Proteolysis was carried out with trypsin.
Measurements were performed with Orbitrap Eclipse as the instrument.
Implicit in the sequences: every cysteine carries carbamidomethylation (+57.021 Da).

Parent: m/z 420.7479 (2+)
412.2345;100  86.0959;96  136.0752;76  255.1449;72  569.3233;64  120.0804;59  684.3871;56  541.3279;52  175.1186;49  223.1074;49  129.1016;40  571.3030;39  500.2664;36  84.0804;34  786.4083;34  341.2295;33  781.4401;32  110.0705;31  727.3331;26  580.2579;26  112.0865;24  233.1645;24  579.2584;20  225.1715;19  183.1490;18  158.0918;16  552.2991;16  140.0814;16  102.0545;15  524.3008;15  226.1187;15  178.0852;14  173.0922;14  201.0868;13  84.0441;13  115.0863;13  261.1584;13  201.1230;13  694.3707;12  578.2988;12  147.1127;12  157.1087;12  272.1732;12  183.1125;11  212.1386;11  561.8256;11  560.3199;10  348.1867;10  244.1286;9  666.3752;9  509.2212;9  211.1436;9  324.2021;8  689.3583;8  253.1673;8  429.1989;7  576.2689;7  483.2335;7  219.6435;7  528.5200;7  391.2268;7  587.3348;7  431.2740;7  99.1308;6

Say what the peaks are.
175.12 [y1] | 272.17 [y2] | 500.27 [y4] | 571.30 [y5] | 684.39 [y6] | 341.23 [b3] | 219.64 [b4++] | 569.32 [b5] | 666.38 [b6] | 157.11 [y1-H2O] | 158.09 [y1-NH3] | 255.14 [y2-NH3] | 483.23 [y4-NH3] | 253.17 [b2-NH3] | 324.20 [b3-NH3] | 552.30 [b5-NH3] | 541.33 [a5] | 412.23 [parent-NH3++] | 86.10 [immonium L/I] | 112.09 [immonium R-NH3]

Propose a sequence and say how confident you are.
RLAPMPR (confidence 0.99)

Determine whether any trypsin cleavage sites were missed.
1, located after R1.

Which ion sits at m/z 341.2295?
What appears at m/z 341.2295 is b3, namely the first 3 residues (RLA), charge 1+.